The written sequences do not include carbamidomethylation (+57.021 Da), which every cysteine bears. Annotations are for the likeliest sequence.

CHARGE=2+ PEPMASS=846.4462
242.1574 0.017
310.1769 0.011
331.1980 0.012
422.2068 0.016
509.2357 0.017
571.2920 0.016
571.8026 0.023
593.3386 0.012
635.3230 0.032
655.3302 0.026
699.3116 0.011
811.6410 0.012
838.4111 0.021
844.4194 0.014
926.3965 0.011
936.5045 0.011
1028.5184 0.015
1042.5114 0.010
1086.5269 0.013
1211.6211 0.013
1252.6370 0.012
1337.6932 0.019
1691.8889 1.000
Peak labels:
310.1769: y2
422.2068: b8++
571.2920: b11++
635.3230: b13++
655.3302: b6
936.5045: y9
1042.5114: b10
1252.6370: b13-NH3
1337.6932: y13
1691.8889: prec
Possible identities:
1. KPEQATTSAQVAGLYK [90%]
Monoisotopic mass: 1690.8890 Da; Intensity explained: 86%; Cleavages seen: 8 of 15; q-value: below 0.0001; Protein's organism: Bos taurus; Order not shown by the fragments: K1-E3, Q4-T6, A9-Q10, A12-G13, Y15-K16

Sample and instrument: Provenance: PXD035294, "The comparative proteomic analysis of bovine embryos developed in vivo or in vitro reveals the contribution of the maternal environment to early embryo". Sample: Bos taurus. The study compares the proteome of bovine embryos developed in vivo (recovered from superovulated, inseminated donors) with embryos produced in vitro, to assess the maternal contribution to early development. Pools of 4 grade-1 embryos at five stages (4-6 cell, 8-12 cell, morula, compact morula, blastocyst) were analysed by label-free quantitative nanoLC-MS/MS, with 3-4 pools per origin and stage. Experimental condition: material: pool of 4 embryos; time: 4-6 cell stage. The proteins were cleaved with trypsin. Analysis was carried out on timsTOF.